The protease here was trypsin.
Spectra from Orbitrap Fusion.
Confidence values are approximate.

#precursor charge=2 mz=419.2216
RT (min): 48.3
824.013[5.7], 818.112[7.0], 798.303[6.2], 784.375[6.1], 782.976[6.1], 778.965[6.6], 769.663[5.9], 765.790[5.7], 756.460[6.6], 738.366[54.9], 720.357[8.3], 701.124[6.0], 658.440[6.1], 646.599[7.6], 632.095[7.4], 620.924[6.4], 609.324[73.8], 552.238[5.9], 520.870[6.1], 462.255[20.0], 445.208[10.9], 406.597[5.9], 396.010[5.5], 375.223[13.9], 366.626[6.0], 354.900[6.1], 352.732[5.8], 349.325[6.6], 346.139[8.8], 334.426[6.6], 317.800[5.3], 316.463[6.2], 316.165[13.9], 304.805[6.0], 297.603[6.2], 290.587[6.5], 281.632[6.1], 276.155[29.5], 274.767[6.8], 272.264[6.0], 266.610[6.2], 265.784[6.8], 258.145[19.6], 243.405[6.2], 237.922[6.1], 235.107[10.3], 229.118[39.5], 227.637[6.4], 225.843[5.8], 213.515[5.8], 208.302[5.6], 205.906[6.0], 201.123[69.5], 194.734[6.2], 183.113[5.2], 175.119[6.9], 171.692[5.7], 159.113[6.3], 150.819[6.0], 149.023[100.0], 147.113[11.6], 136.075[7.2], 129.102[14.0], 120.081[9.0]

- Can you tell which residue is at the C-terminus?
  Lysine (K)

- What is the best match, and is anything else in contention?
  #1 VEFSVEK	firm, 99%

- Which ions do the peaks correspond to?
  F immonium (120.081) | y1-18 (129.102) | y1 (147.113) | a2 (201.123) | b2 (229.118) | int FS (235.107) | y2-18 (258.145) | y2 (276.155) | y3 (375.223) | b4-18 (445.208) | y4 (462.255) | y5 (609.324) | y6-18 (720.357) | y6 (738.366)

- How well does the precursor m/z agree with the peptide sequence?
  The error is +0.8 ppm relative to the theoretical m/z of 419.2213.

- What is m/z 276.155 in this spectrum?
  The peak at m/z 276.155 belongs to y2, i.e. the last 2 residues (EK), charge 1+.

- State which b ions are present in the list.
  b2.